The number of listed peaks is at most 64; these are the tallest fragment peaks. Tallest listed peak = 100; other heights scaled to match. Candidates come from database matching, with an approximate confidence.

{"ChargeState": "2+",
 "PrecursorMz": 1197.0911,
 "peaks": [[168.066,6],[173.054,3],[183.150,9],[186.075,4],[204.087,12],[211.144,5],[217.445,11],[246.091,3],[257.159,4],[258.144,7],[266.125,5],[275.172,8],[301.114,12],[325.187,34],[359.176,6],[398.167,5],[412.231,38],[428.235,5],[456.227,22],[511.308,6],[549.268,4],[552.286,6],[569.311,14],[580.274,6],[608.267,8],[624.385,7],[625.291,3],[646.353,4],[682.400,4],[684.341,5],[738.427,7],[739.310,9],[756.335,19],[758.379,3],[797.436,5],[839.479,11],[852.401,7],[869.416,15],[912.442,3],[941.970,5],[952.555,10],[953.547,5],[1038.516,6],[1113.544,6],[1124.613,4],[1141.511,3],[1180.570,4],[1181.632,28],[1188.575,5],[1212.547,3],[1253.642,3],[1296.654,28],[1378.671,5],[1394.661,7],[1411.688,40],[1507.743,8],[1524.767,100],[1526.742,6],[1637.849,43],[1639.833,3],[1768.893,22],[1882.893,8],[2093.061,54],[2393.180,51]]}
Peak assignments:
173.054 b2
183.150 internal PL-CO
211.144 internal PL
246.091 internal NM
257.159 y2-H2O
258.144 y2-NH3
266.125 internal HQ
275.172 y2
301.114 b3
325.187 internal PLN
359.176 internal LNM
398.167 b4
412.231 y3
456.227 internal PLNM
511.308 y4
569.311 internal PLNMI
608.267 b6-NH3
624.385 y5
625.291 b6
682.400 internal PLNMIL
738.427 y6
739.310 b7-NH3
756.335 b7
839.479 y7
852.401 b8-NH3
869.416 b8
941.970 y17^2
952.555 y8
1038.516 y19-NH3^2
1124.613 y10
1181.632 y11
1188.575 p-NH3^2
1212.547 b11
1296.654 y12
1394.661 y13-NH3
1411.688 y13
1507.743 y14-NH3
1524.767 y14
1637.849 y15
1768.893 y16
1882.893 b18
2093.061 y19
2393.180 p
Proposed sequence: DGQPLNMILDDGGDLTNLVHQK
Confidence in the match: 99%
Close rivals: none in contention
Modifications: none
Theoretical neutral mass: 2392.1693 Da
Precursor mass error: -0.7 ppm
Bonds covered: 18 of 21
Protein match: adenosylhomocysteinase (ahcy, Q803T5)
Organism: Danio rerio
Order taken from the database: D1-G2, G13-D14, Q21-K22

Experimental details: The origin of the sample is Danio rerio. Experimental condition: material: regenerating mandible tissue. Digested with trypsin. The mass spectrometer was Q Exactive HF. These are deconvoluted peaks, so an ion of higher charge, the precursor included, can appear at its 1+ m/z.